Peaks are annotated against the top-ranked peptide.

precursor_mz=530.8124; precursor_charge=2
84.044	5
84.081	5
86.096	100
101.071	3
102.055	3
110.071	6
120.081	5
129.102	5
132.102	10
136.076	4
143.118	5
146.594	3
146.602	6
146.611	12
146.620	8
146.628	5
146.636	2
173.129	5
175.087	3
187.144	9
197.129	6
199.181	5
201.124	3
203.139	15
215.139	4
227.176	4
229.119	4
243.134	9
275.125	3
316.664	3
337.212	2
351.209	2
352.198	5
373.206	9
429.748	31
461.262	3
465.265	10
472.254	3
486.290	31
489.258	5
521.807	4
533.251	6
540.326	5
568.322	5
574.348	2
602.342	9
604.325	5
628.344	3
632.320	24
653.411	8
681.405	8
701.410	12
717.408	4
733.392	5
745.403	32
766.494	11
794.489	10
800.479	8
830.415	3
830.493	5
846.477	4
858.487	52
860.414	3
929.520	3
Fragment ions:
  132.102 y1
  846.477 y7
  215.139 b2
  352.198 b3
  489.258 b4
  602.342 b5
  701.410 b6
  351.209 b6²⁺
  800.479 b7
  929.520 b8
  465.265 b8²⁺
  243.134 y2-H2O
  197.129 b2-H2O
  187.144 a2
  461.262 a4
  574.348 a5
  521.807 parent-H2O²⁺
  84.044 imm(E-H2O)
  86.096 imm(L/I)
  102.055 imm(E)
  110.071 imm(H)
Ranking: {"TLHHLVVEI": "very strong, 99%"}
Mods: none; Formula: C49H81N13O13; Mass error: +2.4 ppm; Share of listed intensity explained: 37%; Backbone bonds with an ion: 7 of 8; Source protein: 8-oxo-dGDP phosphatase NUDT18 (NUDT18, Q6ZVK8); Position in protein: 243-251; Neutral mass: 1059.610 Da; Order not fixed by the main ion series: T1-L2

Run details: In terms of species, the sample is from Homo sapiens. Sample details: run type: fraction series; strain: SK-N-MC expressing HLA-A*02:01; material: cells; health: Ewing sarcoma; treatment: interferon gamma; dose: 100 IU/mL; time: 24 h; extract: HLA class I peptides (bb7.2 immunoprecipitation); fraction: 4. Take into account that no protease digestion was applied to these peptides. MS2 spectra: HCD, acquired on Orbitrap Fusion.